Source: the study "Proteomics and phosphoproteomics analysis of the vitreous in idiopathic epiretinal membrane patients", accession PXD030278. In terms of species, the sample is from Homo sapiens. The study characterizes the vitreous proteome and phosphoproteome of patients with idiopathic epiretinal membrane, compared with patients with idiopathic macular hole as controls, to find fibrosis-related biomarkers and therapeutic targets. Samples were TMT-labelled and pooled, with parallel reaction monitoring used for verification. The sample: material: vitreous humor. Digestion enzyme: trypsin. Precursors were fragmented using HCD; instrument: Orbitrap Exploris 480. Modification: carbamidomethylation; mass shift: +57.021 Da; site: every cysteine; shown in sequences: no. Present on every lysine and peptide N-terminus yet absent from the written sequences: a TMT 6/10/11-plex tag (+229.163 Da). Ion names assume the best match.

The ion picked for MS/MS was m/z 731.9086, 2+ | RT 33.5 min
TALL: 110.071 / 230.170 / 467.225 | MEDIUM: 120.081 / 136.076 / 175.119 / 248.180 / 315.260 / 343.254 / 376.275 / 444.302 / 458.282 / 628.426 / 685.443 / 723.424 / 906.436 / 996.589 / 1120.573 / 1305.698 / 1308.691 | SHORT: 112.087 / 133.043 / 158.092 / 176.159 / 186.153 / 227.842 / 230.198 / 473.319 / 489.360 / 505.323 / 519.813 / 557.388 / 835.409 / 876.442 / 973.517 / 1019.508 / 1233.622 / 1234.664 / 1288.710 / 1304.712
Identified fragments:
mz,ion
230.170,whole tag
467.225,y3
175.119,y1
136.076,imm(Y)
343.254,b1
685.443,b5
444.302,b2
996.589,b8
1120.573,y10
906.436,y8
315.260,a1
628.426,b4
557.388,b3
835.409,y7
1019.508,y9
1288.710,b10
158.092,y1-NH3
112.087,imm(R-NH3)
Peptide: LTLAGPVDYER
Posterior probability: 0.99
Lower-ranked matches: nothing close
Modifications: only the fixed ones
Backbone bonds with an ion: 7 of 10
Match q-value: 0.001
Protein match: Protocadherin-8 (PCDH8, O95206)
Species: Homo sapiens
Stretches of unproven order: P6-D8, Y9-E10